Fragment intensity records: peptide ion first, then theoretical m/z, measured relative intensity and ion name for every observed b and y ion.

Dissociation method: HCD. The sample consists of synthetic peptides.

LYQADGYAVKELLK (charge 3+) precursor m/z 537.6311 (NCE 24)
147.113 3 y1
277.155 19 b2
405.213 5 b3
502.324 1 y4
510.808 5 y9^2
568.322 7 y10^2
603.840 37 y11^2
630.419 2 y5
667.869 100 y12^2
729.487 2 y6
749.401 36 y13^2
800.524 3 y7
1020.609 2 y9
1135.636 2 y10
1206.673 1 y11

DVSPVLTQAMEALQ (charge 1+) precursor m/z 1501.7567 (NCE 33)
147.076 13 y1
260.160 16 y2
302.135 16 b3
331.198 4 y3
399.187 19 b4
460.240 6 y4
498.256 46 b5
591.281 6 y5
611.340 58 b6
712.388 45 b7
790.376 7 y7
840.446 37 b8
911.483 100 b9
1042.524 20 b10
1171.566 16 b11
1242.604 12 b12

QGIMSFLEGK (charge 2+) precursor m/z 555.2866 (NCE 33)
147.113 17 y1
186.087 25 b2
204.134 64 y2
299.171 29 b3
333.177 35 y3
406.205 5 y7^2
446.261 29 y4
593.329 41 y5
680.361 100 y6
811.402 70 y7
924.486 16 y8
963.460 4 b9
981.507 14 y9

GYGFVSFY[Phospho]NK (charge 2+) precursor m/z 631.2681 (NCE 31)
147.113 4 y1
221.092 27 b2
261.156 9 y2
278.114 38 b3
419.181 2 y6^2
425.182 9 b4
504.185 23 y3
524.250 3 b5
651.254 22 y4
738.286 100 y5
837.354 58 y6
984.423 9 y7
1041.444 37 y8

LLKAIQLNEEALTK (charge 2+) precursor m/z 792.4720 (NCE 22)
147.113 6 y1
227.175 5 b2
248.160 16 y2
355.270 13 b3
361.245 7 y3
426.307 29 b4
432.282 9 y4
539.392 34 b5
561.324 5 y5
612.353 4 b11^2
667.450 16 b6
668.895 2 b12^2
679.388 100 y12^2
690.367 4 y6
719.419 5 b13^2
735.930 13 y13^2
780.534 16 b7
804.410 25 y7
894.577 3 b8
917.494 25 y8
1023.620 2 b9
1045.552 44 y9
1152.662 7 b10
1158.636 31 y10
1223.699 5 b11
1229.674 40 y11
1336.783 11 b12
1357.769 5 y12
1437.831 5 b13